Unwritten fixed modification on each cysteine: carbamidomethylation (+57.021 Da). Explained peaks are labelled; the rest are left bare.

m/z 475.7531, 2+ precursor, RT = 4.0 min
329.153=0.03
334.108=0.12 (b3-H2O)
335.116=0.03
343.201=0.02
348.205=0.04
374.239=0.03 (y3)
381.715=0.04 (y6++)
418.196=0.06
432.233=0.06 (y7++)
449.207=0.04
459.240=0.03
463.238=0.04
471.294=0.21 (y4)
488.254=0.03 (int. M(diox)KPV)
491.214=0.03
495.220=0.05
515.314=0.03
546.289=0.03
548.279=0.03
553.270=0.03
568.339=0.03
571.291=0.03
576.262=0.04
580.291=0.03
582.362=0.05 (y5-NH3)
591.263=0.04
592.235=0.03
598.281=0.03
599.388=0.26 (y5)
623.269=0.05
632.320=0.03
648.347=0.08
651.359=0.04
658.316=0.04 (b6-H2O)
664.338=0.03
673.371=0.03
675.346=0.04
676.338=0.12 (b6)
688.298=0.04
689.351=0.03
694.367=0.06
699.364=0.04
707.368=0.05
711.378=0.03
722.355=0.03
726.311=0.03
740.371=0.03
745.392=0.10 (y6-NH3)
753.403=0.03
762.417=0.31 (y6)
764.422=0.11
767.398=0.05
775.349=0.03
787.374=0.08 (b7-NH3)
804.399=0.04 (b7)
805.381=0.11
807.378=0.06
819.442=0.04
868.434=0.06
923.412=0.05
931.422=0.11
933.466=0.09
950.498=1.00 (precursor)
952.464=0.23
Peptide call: STM(diox)KPVQK
Match probability: 90%
Other contenders: none found
Modified residues: dioxidation on M3
Precursor mass error: +1.5 ppm
Bond coverage: 7 of 7
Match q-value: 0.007

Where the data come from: Taxon: Mus musculus. Conditions of this sample: extract: BONCAT-labelled protein enrichment (DBCO beads). Proteolysis: trypsin. The data come from timsTOF Pro.